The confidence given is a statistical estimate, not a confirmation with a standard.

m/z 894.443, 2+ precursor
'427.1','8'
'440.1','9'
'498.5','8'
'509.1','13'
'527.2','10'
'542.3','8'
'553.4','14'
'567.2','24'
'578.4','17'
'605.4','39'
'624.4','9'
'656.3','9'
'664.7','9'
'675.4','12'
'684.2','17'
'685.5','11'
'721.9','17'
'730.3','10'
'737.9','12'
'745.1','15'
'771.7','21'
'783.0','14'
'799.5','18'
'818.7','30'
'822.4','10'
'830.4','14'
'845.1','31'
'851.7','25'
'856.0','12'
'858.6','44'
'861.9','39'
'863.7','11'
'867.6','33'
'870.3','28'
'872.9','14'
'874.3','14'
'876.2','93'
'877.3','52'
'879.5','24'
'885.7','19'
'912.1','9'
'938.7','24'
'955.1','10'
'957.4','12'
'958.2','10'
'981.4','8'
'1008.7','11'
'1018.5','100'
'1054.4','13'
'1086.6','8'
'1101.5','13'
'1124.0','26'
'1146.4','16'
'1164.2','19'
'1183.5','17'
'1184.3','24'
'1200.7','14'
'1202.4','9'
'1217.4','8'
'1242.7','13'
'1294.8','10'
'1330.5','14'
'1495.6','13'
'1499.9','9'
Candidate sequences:
#1 ATVDAIAKPNSDENTNK - 99%
Modifications: none
Explained intensity: 18%
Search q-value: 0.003
From protein: Uncharacterized protein (KP509_37G060700, A0A8T2Q9V6)
Location: 1647-1663
Organism: Ceratopteris richardii
Stretches of unproven order: A1-K8, S11-D12, E13-K17
Fragment ions: y5 at 605.4, y9 at 1018.5, b9 at 867.6, b10 at 981.4, b6-H2O at 553.4, b7-H2O at 624.4, precursor-H2O++ at 885.7

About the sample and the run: The sample derives from Ceratopteris richardii. Digestion: trypsin. Instrument | Orbitrap Fusion. The fragment scans are low resolution (about ±0.5 m/z).